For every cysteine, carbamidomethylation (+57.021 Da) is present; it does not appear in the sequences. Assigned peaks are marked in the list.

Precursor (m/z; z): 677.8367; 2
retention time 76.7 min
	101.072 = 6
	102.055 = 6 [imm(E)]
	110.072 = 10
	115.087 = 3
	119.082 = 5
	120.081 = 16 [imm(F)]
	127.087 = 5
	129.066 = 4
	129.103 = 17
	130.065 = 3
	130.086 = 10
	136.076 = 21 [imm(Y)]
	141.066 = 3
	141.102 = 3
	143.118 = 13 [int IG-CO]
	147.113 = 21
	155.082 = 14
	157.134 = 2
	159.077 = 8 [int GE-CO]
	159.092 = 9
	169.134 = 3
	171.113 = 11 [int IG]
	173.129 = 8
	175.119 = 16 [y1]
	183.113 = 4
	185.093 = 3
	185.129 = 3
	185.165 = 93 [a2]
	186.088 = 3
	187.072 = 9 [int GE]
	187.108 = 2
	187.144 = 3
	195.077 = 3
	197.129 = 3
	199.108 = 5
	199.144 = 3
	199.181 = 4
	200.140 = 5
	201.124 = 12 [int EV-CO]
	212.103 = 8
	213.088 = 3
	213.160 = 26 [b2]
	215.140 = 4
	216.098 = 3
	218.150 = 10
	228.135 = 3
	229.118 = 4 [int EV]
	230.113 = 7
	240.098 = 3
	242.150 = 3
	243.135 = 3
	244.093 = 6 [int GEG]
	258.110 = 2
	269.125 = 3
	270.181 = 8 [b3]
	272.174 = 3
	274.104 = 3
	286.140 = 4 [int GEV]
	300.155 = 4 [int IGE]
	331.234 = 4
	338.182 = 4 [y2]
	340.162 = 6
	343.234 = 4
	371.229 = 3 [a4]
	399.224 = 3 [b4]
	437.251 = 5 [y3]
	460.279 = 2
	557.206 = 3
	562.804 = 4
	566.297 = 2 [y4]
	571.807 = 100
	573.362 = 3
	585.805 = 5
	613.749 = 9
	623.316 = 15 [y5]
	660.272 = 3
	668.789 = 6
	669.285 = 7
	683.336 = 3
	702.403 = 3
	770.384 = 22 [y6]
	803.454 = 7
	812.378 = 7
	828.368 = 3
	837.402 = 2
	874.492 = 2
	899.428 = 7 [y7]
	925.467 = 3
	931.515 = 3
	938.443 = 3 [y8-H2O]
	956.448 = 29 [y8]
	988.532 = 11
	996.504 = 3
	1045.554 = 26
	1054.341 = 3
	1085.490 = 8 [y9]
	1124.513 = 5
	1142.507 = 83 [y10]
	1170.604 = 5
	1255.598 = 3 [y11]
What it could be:
  VIGEGEFGEVYR (0.99)
Modified residues: none
Formula: C61H91N15O20
Monoisotopic mass: 1353.6565 Da
Error: +1.7 ppm
Matched intensity: 49%
From protein: Ephrin type-A receptor 1 (EPHA1, P21709)
Protein positions: 629-640
Neutral mass: 1353.659 Da
Order taken from the database: none

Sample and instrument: The sample material stems from Homo sapiens. Sample details: material: saliva; clinical group: healthy; fraction: 3. These are HCD spectra.